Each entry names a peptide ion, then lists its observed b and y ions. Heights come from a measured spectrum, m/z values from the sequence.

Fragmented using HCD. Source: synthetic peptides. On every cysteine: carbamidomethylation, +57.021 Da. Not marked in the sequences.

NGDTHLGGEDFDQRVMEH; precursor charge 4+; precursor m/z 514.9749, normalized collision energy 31
- 156.077 (100) [y1],
- 172.072 (7) [b2],
- 263.106 (5) [b5++],
- 285.119 (9) [y2],
- 287.099 (1) [b3],
- 336.168 (2) [y5++],
- 354.499 (6) [y8+++],
- 392.842 (2) [y9+++],
- 400.198 (69) [y6++],
- 416.160 (6) [y3],
- 454.863 (1) [y11+++],
- 457.711 (29) [y7++],
- 525.205 (1) [b5],
- 531.245 (38) [y8++],
- 557.251 (11) [y14+++],
- 588.759 (50) [y9++],
- 590.934 (19) [y15+++],
- 591.593 (11) [b16+++],
- 629.276 (7) [y16+++],
- 648.283 (20) [y17+++],
- 653.280 (5) [y10++],
- 671.329 (1) [y5],
- 681.791 (8) [y11++],
- 710.302 (31) [y12++],
- 766.844 (13) [y13++],
- 771.832 (1) [b14++],
- 799.388 (4) [y6],
- 835.373 (1) [y14++],
- 914.415 (3) [y7],
- 1176.510 (1) [y9]

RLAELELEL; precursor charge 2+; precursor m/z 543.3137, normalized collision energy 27
- 132.102 (100) [y1],
- 261.145 (25) [y2],
- 356.703 (6) [b6++],
- 374.229 (2) [y3],
- 413.245 (4) [b7++],
- 470.272 (4) [b4],
- 583.356 (11) [b5],
- 712.399 (69) [b6]

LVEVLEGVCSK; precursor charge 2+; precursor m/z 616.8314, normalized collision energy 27
- 147.113 (2) [y1],
- 213.160 (79) [b2],
- 234.145 (6) [y2],
- 340.158 (1) [y6++],
- 342.202 (64) [b3],
- 394.175 (27) [y3],
- 396.700 (6) [y7++],
- 441.271 (26) [b4],
- 446.234 (1) [y8++],
- 493.244 (8) [y4],
- 510.755 (3) [y9++],
- 550.265 (58) [y5],
- 554.355 (7) [b5],
- 560.289 (2) [y10++],
- 679.308 (59) [y6],
- 683.397 (3) [b6],
- 740.419 (2) [b7],
- 792.392 (77) [y7],
- 839.487 (1) [b8],
- 891.460 (41) [y8],
- 999.518 (1) [b9],
- 1020.503 (100) [y9],
- 1119.571 (6) [y10]

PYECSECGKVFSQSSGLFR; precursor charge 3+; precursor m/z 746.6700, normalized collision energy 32
- 175.119 (16) [y1],
- 261.123 (36) [b2],
- 322.187 (7) [y2],
- 390.166 (21) [b3],
- 492.293 (7) [y4],
- 550.197 (8) [b4],
- 579.325 (15) [y5],
- 605.747 (10) [b10++],
- 628.343 (4) [y11++],
- 637.229 (4) [b5],
- 656.854 (3) [y12++],
- 666.357 (38) [y6],
- 736.869 (13) [y13++],
- 766.271 (6) [b6],
- 794.416 (22) [y7],
- 801.391 (7) [y14++],
- 844.907 (16) [y15++],
- 881.448 (68) [y8],
- 924.922 (32) [y16++],
- 926.302 (5) [b7],
- 983.323 (5) [b8],
- 989.443 (37) [y17++],
- 1028.516 (100) [y9],
- 1070.975 (30) [y18++],
- 1111.418 (9) [b9],
- 1127.584 (49) [y10],
- 1210.487 (3) [b10],
- 1255.679 (7) [y11],
- 1312.701 (12) [y12],
- 1472.731 (11) [y13],
- 1601.774 (3) [y14],
- 1688.806 (3) [y15]

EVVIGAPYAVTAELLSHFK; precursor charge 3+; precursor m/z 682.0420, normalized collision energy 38
- 147.113 (11) [y1],
- 229.118 (100) [b2],
- 294.181 (10) [y2],
- 328.187 (20) [b3],
- 431.240 (37) [y3],
- 518.272 (27) [y4],
- 631.356 (11) [y5],
- 738.398 (19) [y13++],
- 744.440 (10) [y6],
- 873.483 (12) [y7],
- 944.520 (26) [y8],
- 1045.568 (43) [y9],
- 1144.636 (14) [y10],
- 1215.673 (19) [y11],
- 1475.789 (13) [y13]

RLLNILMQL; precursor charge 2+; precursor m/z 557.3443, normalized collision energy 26
- 260.160 (23) [y2],
- 362.247 (15) [b6++],
- 610.404 (38) [b5],
- 723.488 (100) [b6],
- 854.528 (67) [b7],
- 982.587 (22) [b8]

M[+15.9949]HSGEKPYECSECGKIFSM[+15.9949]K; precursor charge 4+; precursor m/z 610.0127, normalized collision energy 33
- 147.113 (33) [y1],
- 285.102 (80) [b2],
- 294.148 (15) [y2],
- 372.134 (25) [b3],
- 381.180 (16) [y3],
- 493.744 (18) [y8++],
- 528.249 (49) [y4],
- 558.198 (23) [b5],
- 584.586 (46) [y14+++],
- 601.781 (31) [y10++],
- 641.333 (43) [y5],
- 661.761 (12) [b11++],
- 681.796 (32) [y11++],
- 686.290 (26) [b17+++],
- 686.293 (26) [b6],
- 718.316 (100) [y18+++],
- 726.282 (17) [b12++],
- 746.317 (15) [y12++],
- 764.003 (15) [y19+++],
- 764.313 (22) [b19+++],
- 826.449 (16) [y7],
- 827.849 (20) [y13++],
- 876.375 (56) [y14++]

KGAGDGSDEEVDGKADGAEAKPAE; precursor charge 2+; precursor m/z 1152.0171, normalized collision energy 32
- 148.060 (1) [y1],
- 186.124 (4) [b2],
- 219.098 (11) [y2],
- 257.161 (7) [b3],
- 314.182 (5) [b4],
- 316.150 (100) [y3],
- 429.209 (51) [b5],
- 444.245 (39) [y4],
- 486.231 (5) [b6],
- 515.282 (16) [y5],
- 573.263 (9) [b7],
- 644.325 (6) [y6],
- 673.297 (1) [b14++],
- 688.290 (36) [b8],
- 708.815 (6) [b15++],
- 715.362 (2) [y7],
- 766.329 (9) [b16++],
- 772.384 (20) [y8],
- 794.840 (3) [b17++],
- 817.332 (14) [b9],
- 830.358 (5) [b18++],
- 865.889 (1) [y17++],
- 887.411 (6) [y9],
- 894.880 (16) [b19++],
- 930.398 (23) [b20++],
- 937.916 (1) [y19++],
- 946.375 (21) [b10],
- 958.448 (8) [y10],
- 994.446 (87) [b21++],
- 1023.940 (2) [y21++],
- 1042.972 (7) [b22++],
- 1045.443 (25) [b11],
- 1059.459 (2) [y22++],
- 1078.491 (12) [b23++],
- 1086.543 (2) [y11],
- 1087.970 (9) [y23++],
- 1143.564 (30) [y12],
- 1160.470 (48) [b12],
- 1217.492 (8) [b13],
- 1258.591 (7) [y13],
- 1345.587 (12) [b14],
- 1357.659 (4) [y14],
- 1416.624 (6) [b15],
- 1486.702 (2) [y15],
- 1531.651 (17) [b16],
- 1588.672 (2) [b17],
- 1615.745 (4) [y16],
- 1659.709 (5) [b18],
- 1730.771 (1) [y17],
- 1788.752 (4) [b19],
- 1859.789 (5) [b20],
- 1874.825 (3) [y19],
- 1987.884 (4) [b21]

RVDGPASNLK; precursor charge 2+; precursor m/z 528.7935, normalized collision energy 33
- 147.113 (40) [y1],
- 256.177 (2) [b2],
- 260.197 (22) [y2],
- 263.143 (6) [b5++],
- 298.661 (6) [b6++],
- 342.177 (3) [b7++],
- 371.204 (43) [b3],
- 374.240 (7) [y3],
- 399.199 (2) [b8++],
- 428.225 (16) [b4],
- 455.741 (5) [b9++],
- 461.272 (6) [y4],
- 525.278 (2) [b5],
- 532.309 (1) [y5],
- 596.315 (31) [b6],
- 629.362 (1) [y6],
- 683.347 (31) [b7],
- 686.383 (17) [y7],
- 797.390 (100) [b8],
- 801.410 (3) [y8],
- 900.479 (3) [y9],
- 910.474 (25) [b9]

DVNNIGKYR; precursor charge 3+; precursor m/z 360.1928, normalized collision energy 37
- 175.119 (33) [y1],
- 215.103 (4) [b2],
- 262.153 (8) [y4++],
- 318.695 (5) [y5++],
- 338.182 (46) [y2],
- 375.716 (2) [y6++],
- 466.277 (12) [y3],
- 523.299 (100) [y4],
- 636.383 (29) [y5],
- 750.426 (8) [y6]

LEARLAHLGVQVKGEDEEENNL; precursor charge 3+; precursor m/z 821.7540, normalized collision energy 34
- 132.102 (7) [y1],
- 243.134 (8) [b2],
- 246.145 (18) [y2],
- 396.230 (64) [b7++],
- 452.772 (24) [b8++],
- 470.272 (12) [b4],
- 481.283 (80) [b9++],
- 530.817 (40) [b10++],
- 583.356 (6) [b5],
- 594.846 (100) [b11++],
- 644.380 (43) [b12++],
- 654.393 (48) [b6],
- 708.428 (14) [b13++],
- 736.938 (10) [b14++],
- 791.452 (74) [b7],
- 801.460 (22) [b15++],
- 858.973 (33) [b16++],
- 904.536 (25) [b8],
- 923.495 (20) [b17++],
- 961.558 (14) [b9],
- 988.016 (26) [b18++],
- 1052.537 (25) [b19++],
- 1060.626 (29) [b10],
- 1109.559 (14) [b20++],
- 1188.685 (19) [b11],
- 1287.753 (17) [b12],
- 1415.848 (7) [b13]